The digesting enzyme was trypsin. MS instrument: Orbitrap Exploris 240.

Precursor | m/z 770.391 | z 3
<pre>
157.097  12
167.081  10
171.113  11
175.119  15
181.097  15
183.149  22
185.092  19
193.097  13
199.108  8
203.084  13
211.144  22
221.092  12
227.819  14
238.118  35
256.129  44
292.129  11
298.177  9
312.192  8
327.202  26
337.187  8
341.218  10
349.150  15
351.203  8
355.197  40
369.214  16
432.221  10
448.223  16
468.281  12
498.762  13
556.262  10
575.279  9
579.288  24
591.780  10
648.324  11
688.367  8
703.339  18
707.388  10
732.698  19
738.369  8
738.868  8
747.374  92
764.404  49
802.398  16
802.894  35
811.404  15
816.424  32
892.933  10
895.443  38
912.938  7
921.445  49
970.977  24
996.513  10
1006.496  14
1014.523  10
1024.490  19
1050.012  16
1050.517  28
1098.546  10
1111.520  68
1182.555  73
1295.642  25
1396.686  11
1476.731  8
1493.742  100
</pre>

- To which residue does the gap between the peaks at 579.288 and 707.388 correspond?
  The gap comes to 128.100. The residue that fits is lysine (K), residue mass 128.095.

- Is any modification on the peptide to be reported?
  No, there is none to report.

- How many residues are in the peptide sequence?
  21 amino acid residues.

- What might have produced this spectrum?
  1. IPSAVGYQPTLASEMGKFQER (confidence 0.99)

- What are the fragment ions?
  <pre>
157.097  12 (internal-VG)
167.081  10 (internal-PS-H2O)
171.113  11 (internal-AV)
175.119  15 (y(1))
181.097  15 (internal-PT-H2O)
183.149  22 (a(2))
185.092  19 (internal-PS)
193.097  13 (internal-GY-CO)
199.108  8 (internal-PT)
203.084  13 (none)
211.144  22 (b(2))
221.092  12 (internal-GY)
227.819  14 (none)
238.118  35 (internal-PSA-H2O)
256.129  44 (internal-PSA)
292.129  11 (internal-YQ)
298.177  9 (b(3))
312.192  8 (internal-PTL)
327.202  26 (none)
337.187  8 (none)
341.218  10 (a(4))
349.150  15 (internal-GYQ)
351.203  8 (b(4)-H2O)
355.197  40 (internal-PSAV)
369.214  16 (b(4))
432.221  10 (y(3))
448.223  16 (y(7)++)
468.281  12 (b(5))
498.762  13 (none)
556.262  10 (y(9)++)
575.279  9 (internal-PSAVGY)
579.288  24 (y(4))
591.780  10 (y(10)++)
648.324  11 (y(11)++)
688.367  8 (b(7))
703.339  18 (none)
707.388  10 (y(5))
732.698  19 (y(20)+++)
738.369  8 (y(13)-H2O++)
738.868  8 (y(13)-NH3++)
747.374  92 (y(13)++)
764.404  49 (y(6))
802.398  16 (y(14)-H2O++)
802.894  35 (y(14)-NH3++)
811.404  15 (y(14)++)
816.424  32 (b(8))
892.933  10 (y(15)++)
895.443  38 (y(7))
912.938  7 (y(16)-NH3++)
921.445  49 (y(16)++)
970.977  24 (y(17)++)
996.513  10 (b(10)-H2O)
1006.496  14 (y(18)++)
1014.523  10 (b(10))
1024.490  19 (y(8))
1050.012  16 (y(19)++)
1050.517  28 (y(19)++ 13C)
1098.546  10 (y(20)++)
1111.520  68 (y(9))
1182.555  73 (y(10))
1295.642  25 (y(11))
1396.686  11 (y(12))
1476.731  8 (none)
1493.742  100 (y(13))
</pre>